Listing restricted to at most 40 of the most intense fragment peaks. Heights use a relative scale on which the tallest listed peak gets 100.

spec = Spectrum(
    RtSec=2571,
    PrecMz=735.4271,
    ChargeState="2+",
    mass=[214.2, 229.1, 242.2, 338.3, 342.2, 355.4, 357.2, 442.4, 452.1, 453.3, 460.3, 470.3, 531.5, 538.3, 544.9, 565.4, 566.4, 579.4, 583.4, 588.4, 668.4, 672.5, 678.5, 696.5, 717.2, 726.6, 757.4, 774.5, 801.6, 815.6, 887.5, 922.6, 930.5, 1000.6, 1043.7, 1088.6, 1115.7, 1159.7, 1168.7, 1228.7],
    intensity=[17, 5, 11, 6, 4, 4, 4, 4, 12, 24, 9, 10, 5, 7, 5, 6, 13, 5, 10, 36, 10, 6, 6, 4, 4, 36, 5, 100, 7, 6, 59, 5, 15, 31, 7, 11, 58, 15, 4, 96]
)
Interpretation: QIIDLIWGAALTR - confident
Theoretical neutral mass: 1468.8402 Da
Mass error: -0.4 ppm
Explained intensity: 82%
Order taken from the database: Q1-I2, A10-R13
Identified fragments: 460.3: y4 | 531.5: y5 | 588.4: y6 | 774.5: y7 | 887.5: y8 | 1000.6: y9 | 1115.7: y10 | 1228.7: y11 | 242.2: b2 | 355.4: b3 | 470.3: b4 | 583.4: b5 | 696.5: b6 | 757.4: y7-NH3 | 338.3: b3-NH3 | 453.3: b4-NH3 | 565.4: b5-H2O | 566.4: b5-NH3 | 678.5: b6-H2O | 922.6: b8-NH3 | 214.2: a2 | 668.4: a6 | 726.6: parent-H2O++

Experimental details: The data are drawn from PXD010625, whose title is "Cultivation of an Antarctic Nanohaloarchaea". Sample details: run type: fraction series; organism: Candidatus Nanohaloarchaeum antarcticus with Halorubrum lacusprofundi (enrichment co-culture); material: cells (whole cell protein extract); extract: SDS-PAGE gel slice, in-gel trypsin digest; fraction: gel slice 95-175 kDa. The proteins had been digested by trypsin. Acquisition instrument: Orbitrap Fusion Lumos. Fragments were measured at unit resolution, so match them within 0.5 m/z.